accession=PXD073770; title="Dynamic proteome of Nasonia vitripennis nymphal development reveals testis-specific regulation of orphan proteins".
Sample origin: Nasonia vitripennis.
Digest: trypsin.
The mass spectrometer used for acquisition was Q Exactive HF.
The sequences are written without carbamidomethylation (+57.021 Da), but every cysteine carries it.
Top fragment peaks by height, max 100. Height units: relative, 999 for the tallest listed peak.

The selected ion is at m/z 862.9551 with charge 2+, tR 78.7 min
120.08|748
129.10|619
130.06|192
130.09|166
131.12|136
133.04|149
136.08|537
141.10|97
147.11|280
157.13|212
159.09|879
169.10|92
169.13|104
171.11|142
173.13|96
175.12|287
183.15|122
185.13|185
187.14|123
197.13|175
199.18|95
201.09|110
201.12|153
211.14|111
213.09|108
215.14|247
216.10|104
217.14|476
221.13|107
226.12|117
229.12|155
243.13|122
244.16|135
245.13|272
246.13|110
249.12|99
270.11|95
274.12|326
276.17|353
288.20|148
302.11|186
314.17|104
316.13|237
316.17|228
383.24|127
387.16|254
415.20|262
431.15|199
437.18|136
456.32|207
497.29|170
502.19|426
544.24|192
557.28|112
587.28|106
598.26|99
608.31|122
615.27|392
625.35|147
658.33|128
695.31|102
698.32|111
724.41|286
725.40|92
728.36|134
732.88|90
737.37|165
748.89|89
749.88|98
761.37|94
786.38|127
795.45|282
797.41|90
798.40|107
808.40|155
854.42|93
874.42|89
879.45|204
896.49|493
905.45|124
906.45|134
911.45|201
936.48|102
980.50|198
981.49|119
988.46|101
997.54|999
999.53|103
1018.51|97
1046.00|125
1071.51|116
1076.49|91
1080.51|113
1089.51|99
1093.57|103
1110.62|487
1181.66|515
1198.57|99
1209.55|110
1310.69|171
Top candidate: IDWEALTTAVQNHVK
Confidence: high
Modified residues: none
Calculated monoisotopic mass: 1723.8893 Da
Mass error: +3.7 ppm
Share of listed intensity explained: 44%
Bonds covered: 12 of 14
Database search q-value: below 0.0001
Order not shown by the fragments: I1-D2, H13-V14
Peak assignments: y(1) (147.11), y(3) (383.24), y(4) (497.29), y(5) (625.35), y(6) (724.41), y(7) (795.45), y(8) (896.49), y(9) (997.54), y(10) (1110.62), y(11) (1181.66), y(12) (1310.69), y(13)++ (748.89), b(2) (229.12), b(3) (415.20), b(4) (544.24), b(5) (615.27), b(6) (728.36), y(1)-H2O (129.10), y(1)-NH3 (130.09), y(5)-NH3 (608.31), y(9)-NH3 (980.50), y(14)-H2O++ (797.41), a(2) (201.12), a(5) (587.28), precursor-NH3++ (854.42), EAL internal (314.17), WEA internal (387.16), DWE internal (431.15), DWEA internal (502.19), imm. W (159.09)